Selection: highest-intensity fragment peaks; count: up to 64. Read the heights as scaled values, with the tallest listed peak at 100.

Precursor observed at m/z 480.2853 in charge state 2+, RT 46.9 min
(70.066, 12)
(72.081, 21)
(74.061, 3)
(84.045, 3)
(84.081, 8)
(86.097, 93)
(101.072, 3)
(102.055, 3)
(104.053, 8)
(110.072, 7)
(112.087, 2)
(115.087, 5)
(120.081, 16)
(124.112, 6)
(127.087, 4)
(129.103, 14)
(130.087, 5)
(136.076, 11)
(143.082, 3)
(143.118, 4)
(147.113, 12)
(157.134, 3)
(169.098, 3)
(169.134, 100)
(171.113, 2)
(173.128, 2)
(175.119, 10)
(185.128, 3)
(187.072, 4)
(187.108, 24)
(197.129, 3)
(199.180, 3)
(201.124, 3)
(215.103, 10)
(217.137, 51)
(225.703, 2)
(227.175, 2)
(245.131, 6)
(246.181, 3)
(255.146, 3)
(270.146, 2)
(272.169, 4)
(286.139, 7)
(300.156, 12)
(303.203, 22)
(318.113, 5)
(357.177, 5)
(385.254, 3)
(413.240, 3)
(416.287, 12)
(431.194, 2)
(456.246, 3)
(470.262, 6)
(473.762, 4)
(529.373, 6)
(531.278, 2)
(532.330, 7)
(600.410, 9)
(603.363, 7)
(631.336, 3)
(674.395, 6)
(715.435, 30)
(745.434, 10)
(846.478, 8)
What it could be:
#1 LMDALIGVK [99%]
Elemental formula: C43H78N10O12S
Calculated monoisotopic mass: 958.5521 Da
Error: +4.1 ppm
Intensity explained: 53%
Bonds covered: 8 of 8
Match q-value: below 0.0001
Stretches of unproven order: none
Matched peaks: 147.113 is y1 +K | 246.181 is y2 +V | 303.203 is y3 +G | 416.287 is y4 +I | 529.373 is y5 +L | 600.410 is y6 +A | 715.435 is y7 +D | 846.478 is y8 +M | 245.131 is b2 +LM | 431.194 is b4 +DA | 129.103 is y1-H2O | 130.087 is y1-NH3 | 217.137 is a2 | 143.118 is int IG-CO | 157.134 is int AL-CO | 171.113 is int IG | 185.128 is int AL | 187.072 is int DA | 199.180 is int LI-CO | 227.175 is int LI | 300.156 is int DAL | 318.113 is int MDA | 413.240 is int DALI | 72.081 is imm V | 84.081 is imm K-NH3 | 86.097 is imm L/I | 104.053 is imm M

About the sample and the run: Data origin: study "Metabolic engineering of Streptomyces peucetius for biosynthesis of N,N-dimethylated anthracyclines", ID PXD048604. The sample was taken from Streptomyces peucetius subsp. caesius. The proteins underwent trypsin digestion. Instrument used: Q Exactive HF. Fragmentation used: HCD.